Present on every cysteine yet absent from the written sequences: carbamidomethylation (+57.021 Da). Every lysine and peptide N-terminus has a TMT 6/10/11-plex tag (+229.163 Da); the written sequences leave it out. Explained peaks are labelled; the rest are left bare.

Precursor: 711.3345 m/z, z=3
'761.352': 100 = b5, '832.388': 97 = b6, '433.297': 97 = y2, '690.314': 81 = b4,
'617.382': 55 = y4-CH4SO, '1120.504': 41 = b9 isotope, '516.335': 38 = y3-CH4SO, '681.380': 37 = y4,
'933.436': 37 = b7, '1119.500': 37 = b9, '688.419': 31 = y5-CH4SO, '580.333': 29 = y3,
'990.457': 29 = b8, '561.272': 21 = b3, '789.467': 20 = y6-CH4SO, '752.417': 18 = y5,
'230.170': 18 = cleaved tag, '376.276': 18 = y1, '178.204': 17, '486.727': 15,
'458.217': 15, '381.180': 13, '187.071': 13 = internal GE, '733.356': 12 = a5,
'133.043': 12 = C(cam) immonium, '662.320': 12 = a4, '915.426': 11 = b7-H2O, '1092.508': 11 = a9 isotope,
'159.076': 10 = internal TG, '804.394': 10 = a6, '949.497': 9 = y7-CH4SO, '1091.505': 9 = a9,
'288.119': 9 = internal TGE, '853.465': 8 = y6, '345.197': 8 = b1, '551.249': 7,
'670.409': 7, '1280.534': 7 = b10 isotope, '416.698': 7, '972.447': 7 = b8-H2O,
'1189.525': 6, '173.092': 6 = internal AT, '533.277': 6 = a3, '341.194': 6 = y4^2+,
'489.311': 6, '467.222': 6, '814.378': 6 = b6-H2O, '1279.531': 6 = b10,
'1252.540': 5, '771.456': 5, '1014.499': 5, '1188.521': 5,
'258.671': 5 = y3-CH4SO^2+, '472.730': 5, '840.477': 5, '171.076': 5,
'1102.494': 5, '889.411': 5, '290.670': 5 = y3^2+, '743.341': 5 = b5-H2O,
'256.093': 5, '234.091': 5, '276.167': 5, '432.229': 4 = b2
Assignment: DSEEAATGECTATM(+15.99)GK [very high]
Formula: C79[13C]8H144N20[15N]2O35S2; Calculated monoisotopic mass: 2130.9815 Da; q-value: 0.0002; Organism: Mus musculus; Order taken from the database: none

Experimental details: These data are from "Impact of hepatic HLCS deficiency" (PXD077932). This sample is of Mus musculus origin. Experimental condition: run type: fraction series; material: liver; genotype: Hlcs floxed; time: 24 h fasted; tmt mix: eGFP-injected control and iCre-injected Hlcs liver knockout; fraction: 2. The peptides come from proteins digested with trypsin. The spectra come from Orbitrap Fusion Lumos, and fragmentation was by HCD.